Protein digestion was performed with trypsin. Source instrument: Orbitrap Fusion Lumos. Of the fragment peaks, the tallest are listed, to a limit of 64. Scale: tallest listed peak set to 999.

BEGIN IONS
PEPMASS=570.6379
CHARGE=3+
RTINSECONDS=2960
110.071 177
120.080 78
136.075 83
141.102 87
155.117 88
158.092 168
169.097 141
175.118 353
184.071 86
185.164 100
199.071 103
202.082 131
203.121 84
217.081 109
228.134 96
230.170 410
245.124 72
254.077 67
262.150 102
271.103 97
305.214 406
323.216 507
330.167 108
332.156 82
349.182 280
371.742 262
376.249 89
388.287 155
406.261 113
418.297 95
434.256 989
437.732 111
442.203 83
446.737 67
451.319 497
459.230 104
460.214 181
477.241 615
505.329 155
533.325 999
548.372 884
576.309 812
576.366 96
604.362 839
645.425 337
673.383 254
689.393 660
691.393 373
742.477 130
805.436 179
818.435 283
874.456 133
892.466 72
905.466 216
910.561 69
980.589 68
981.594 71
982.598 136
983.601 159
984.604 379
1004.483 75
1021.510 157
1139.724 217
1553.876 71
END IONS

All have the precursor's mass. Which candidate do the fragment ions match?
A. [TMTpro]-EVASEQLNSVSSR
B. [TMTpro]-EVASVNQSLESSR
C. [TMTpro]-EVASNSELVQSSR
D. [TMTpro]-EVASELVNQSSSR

Answer: C

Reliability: 0.99
Marked peaks:
533.33  b2
434.26  b1
604.36  b3
576.31  y5
689.39  y6
477.24  y4
305.21  intact tag
691.39  b4
175.12  y1
818.44  y7
349.18  y3
673.38  b4-H2O
905.47  y8
460.21  y4-NH3
805.44  b5
158.09  y1-NH3
1021.51  b7
505.33  a2
874.46  b6-H2O
202.08  SN internal
406.26  a1
217.08  SE internal
330.17  SEL internal
459.23  y4-H2O
199.07  SE-H2O internal
262.15  y2
228.13  VQ internal
576.37  a3
184.07  SN-H2O internal
332.16  y3-NH3
1004.48  b7-NH3
245.12  y2-NH3
892.47  b6